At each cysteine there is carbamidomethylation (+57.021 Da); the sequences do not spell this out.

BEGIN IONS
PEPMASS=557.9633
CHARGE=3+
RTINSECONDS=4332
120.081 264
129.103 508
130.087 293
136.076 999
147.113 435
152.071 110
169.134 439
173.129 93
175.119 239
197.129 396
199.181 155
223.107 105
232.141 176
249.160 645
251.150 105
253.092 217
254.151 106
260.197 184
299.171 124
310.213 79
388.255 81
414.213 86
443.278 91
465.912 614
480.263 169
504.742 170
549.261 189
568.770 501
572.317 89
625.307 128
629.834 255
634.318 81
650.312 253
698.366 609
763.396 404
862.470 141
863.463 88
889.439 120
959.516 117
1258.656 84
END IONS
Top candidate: YIHDEEERLVQLK
Chance of being right: 0.99
Modified residues: none | Elemental formula: C74H118N20O24 | Precursor mass error: +3.2 ppm | Explained intensity: 57% | Backbone bonds with an ion: 7 of 12 | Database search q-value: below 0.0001 | Residues whose order the peaks leave open: Y1-I2, E7-V10
What each peak is: 136.076 -> imm(Y), 249.160 -> a2, 465.912 -> y11 3+, 698.366 -> y11 2+, 129.103 -> y1-H2O, 147.113 -> y1, 763.396 -> b12 2+, 130.087 -> y1-NH3, 629.834 -> y10 2+, 253.092 -> internal-HD, 260.197 -> y2, 251.150 -> internal-IH, 443.278 -> y7 2+, 572.317 -> y9 2+, 414.213 -> b3, 1258.656 -> y10, 388.255 -> y3
Further peaks fit a co-eluting peptide: GVPVLTTTDGR, 2+, precursor 558.31. Ions: 175.119 -> y1, 232.141 -> y2, 254.151 -> b3, 549.261 -> y5, 650.312 -> y6, 959.516 -> y9

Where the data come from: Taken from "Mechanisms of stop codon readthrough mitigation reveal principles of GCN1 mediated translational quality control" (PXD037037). Species listed for the study: Caenorhabditis elegans and Homo sapiens. Digestion enzyme: trypsin. These are HCD spectra acquired on Q Exactive HF.